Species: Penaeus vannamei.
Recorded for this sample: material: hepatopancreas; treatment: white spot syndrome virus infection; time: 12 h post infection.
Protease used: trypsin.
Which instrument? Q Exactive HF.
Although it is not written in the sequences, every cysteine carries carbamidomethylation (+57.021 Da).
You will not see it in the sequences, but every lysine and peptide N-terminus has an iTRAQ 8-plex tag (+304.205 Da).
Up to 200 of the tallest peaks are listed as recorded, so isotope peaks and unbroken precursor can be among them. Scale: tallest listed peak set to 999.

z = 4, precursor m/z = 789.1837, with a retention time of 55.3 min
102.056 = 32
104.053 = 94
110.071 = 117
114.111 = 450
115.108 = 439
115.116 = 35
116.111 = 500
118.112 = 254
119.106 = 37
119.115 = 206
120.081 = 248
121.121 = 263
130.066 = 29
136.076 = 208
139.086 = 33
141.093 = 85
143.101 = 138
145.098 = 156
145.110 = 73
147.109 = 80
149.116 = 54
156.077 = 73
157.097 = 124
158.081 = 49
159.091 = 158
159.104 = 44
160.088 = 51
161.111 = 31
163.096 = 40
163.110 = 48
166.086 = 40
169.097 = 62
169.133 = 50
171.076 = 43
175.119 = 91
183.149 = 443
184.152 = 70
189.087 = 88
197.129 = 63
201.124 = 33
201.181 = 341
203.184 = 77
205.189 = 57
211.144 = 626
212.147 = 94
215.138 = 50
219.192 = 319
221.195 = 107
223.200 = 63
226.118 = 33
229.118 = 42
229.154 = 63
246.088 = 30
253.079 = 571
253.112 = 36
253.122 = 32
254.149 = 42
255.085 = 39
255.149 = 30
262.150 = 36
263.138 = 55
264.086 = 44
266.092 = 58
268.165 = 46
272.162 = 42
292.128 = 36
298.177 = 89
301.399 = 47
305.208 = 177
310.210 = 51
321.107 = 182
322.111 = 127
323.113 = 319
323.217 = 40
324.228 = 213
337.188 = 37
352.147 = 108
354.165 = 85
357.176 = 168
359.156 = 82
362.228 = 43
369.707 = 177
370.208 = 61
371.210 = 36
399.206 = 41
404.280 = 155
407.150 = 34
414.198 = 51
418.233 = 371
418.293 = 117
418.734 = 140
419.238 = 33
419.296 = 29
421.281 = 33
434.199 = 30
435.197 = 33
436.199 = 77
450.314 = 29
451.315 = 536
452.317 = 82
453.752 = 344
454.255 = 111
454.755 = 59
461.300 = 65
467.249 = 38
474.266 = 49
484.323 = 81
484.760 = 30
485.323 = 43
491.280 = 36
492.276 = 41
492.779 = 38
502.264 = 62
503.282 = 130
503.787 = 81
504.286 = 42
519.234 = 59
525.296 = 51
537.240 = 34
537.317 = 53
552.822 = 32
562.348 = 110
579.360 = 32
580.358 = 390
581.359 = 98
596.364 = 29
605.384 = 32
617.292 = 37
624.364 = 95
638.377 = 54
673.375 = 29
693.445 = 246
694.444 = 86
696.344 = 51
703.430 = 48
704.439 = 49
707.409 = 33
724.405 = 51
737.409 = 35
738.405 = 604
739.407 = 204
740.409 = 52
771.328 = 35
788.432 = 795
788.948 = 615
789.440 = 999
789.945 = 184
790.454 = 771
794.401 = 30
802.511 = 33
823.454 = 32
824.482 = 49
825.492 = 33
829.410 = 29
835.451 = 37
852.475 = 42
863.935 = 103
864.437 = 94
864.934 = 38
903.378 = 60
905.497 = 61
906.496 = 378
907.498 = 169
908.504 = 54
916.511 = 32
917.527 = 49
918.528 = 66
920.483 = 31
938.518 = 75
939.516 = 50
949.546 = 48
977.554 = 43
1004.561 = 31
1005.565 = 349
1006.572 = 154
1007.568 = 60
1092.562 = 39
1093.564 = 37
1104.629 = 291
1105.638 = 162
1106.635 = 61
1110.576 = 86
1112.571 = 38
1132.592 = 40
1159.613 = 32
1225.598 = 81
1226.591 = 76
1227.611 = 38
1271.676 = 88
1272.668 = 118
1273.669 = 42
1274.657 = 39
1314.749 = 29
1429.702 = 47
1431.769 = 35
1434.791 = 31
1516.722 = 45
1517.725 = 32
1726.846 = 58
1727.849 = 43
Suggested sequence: VGYNPAVVPIIPISGFN[Deamidated]GDNMLEK (secure)
Modified residues: deamidation on N17
Chemical formula: C130[13C]14H229N33[15N]2O41S
Error: +0.5 ppm
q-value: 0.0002
Observed mass: 3152.706 Da
Assignments: 102.06 -> imm(E); 104.05 -> imm(M); 114.11 -> reporter; 115.11 -> reporter; 115.12 -> reporter; 116.11 -> reporter; 118.11 -> reporter; 119.11 -> reporter; 119.12 -> reporter; 121.12 -> reporter; 136.08 -> imm(Y); 268.17 -> int PAV; 292.13 -> int SGF; 298.18 -> int PIS; 310.21 -> int VPI; 324.23 -> int PII; 404.28 -> b1; 421.28 -> int PIIP; 451.32 -> y1; 452.32 -> y1+i; 461.30 -> b2; 502.26 -> int PISGF; 562.35 -> y2-H2O; 580.36 -> y2; 581.36 -> y2+i; 596.36 -> a3; 617.29 -> int PISGFN[Deamidated]; 624.36 -> b3; 693.45 -> y3; 694.44 -> y3+i; 738.41 -> b4; 739.41 -> b4+i; 740.41 -> b4+2i; 824.48 -> y4; 825.49 -> y4+i; 835.45 -> b5; 863.94 -> y13(2+); 864.44 -> y13(2+)+i; 864.93 -> y13(2+)+2i; 906.50 -> b6; 907.50 -> b6+i; 908.50 -> b6+2i; 920.48 -> y14(2+); 938.52 -> y5; 939.52 -> y5+i; 1005.57 -> b7; 1006.57 -> b7+i; 1007.57 -> b7+2i; 1092.56 -> y7-H2O; 1093.56 -> y7-H2O+i; 1104.63 -> b8; 1105.64 -> b8+i; 1106.64 -> b8+2i; 1110.58 -> y7; 1225.60 -> y8; 1226.59 -> y8+i; 1429.70 -> y10; 1516.72 -> y11; 1517.73 -> y11+i; 1726.85 -> y13; 1727.85 -> y13+i